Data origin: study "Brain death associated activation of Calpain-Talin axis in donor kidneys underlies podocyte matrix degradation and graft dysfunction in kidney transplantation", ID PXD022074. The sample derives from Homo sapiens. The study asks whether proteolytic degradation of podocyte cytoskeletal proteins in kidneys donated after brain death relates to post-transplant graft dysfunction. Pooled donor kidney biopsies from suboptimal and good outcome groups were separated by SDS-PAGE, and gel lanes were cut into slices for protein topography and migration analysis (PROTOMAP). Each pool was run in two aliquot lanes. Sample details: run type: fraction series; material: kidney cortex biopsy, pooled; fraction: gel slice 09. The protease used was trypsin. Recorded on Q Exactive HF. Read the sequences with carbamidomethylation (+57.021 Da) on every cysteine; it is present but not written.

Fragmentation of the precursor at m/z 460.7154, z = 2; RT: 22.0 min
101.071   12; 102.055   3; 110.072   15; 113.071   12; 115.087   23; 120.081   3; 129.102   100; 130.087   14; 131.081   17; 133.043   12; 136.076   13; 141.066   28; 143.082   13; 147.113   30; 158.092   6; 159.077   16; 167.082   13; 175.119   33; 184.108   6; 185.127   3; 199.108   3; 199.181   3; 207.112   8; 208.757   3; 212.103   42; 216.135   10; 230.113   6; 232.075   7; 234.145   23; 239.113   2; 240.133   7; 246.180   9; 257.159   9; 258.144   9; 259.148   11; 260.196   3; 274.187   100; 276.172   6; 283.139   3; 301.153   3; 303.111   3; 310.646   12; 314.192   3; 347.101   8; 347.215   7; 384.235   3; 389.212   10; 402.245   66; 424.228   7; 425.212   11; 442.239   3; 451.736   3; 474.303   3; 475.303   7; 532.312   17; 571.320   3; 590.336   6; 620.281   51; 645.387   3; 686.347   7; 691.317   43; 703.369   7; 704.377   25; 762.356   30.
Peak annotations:
115.087  internal-AA-CO
131.081  a2
133.043  imm C(cam)
141.066  b2-H2O
143.082  internal-AA
158.092  y1-NH3
159.077  b2
175.119  y1
212.103  b3-H2O
230.113  b3
232.075  internal-AC
257.159  y2-NH3
274.187  y2
283.139  b4-H2O
301.153  b4
303.111  internal-AAC
310.646  y5^2
347.101  internal-CAD
389.212  y3
442.239  y4-H2O
620.281  y5
691.317  y6
762.356  y7
ID: GTAACADVR
Conf.: 0.99
Modifications: only the fixed ones; Molecular formula: C35H61N13O14S; Precursor error: -2.1 ppm; Cleavages seen: 6 of 8; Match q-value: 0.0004; Protein match: Vacuolar protein sorting-associated protein 52 homolog (VPS52, Q8N1B4); Protein positions: 216-224; Neutral mass: 919.416 Da